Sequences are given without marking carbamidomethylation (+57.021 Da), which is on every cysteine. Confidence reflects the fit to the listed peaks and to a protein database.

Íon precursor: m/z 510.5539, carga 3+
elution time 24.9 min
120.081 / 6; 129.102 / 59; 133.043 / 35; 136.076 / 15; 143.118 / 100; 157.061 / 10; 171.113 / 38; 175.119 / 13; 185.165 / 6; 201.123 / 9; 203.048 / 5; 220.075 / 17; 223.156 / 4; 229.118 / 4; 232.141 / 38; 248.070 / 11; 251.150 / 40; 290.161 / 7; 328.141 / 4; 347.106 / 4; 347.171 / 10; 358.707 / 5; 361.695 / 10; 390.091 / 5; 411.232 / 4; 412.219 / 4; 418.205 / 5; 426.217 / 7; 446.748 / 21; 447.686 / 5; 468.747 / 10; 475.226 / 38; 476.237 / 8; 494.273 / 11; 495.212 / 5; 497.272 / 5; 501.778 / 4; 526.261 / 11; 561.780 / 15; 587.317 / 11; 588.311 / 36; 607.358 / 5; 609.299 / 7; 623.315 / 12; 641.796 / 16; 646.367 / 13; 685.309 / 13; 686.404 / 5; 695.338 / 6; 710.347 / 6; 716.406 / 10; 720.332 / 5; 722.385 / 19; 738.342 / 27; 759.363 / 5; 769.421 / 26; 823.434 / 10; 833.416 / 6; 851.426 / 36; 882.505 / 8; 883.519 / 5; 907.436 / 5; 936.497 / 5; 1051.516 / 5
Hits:
- CSCADGYKLGAN(deam)GR | 99%
Mods: deamidation on N12
Precursor error: +0.0 ppm
Intensity explained: 34%
Backbone bonds with an ion: 12 of 13
Measured neutral mass: 1528.640 Da
Order not fixed by the main ion series: G6-Y7
Peak annotations: [(232.141, "y2"), (475.226, "y5"), (588.311, "y6"), (133.043, "a1"), (220.075, "a2"), (641.796, "y12^2"), (561.780, "y11^2"), (136.076, "Imm-Y"), (175.119, "y1"), (685.309, "y13^2"), (526.261, "y10^2"), (248.070, "b2"), (716.406, "y7"), (347.171, "y3"), (468.747, "y9^2"), (358.707, "y7^2"), (1051.516, "y10"), (418.205, "y4"), (936.497, "y9"), (390.091, "b3-H2O")]

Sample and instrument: organism=Dicentrarchus labrax. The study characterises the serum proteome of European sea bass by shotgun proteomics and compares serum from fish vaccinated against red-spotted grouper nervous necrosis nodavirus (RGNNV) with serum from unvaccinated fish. The sample: material: blood serum. The digestion used trypsin. Note that the instrument was Orbitrap Exploris 480.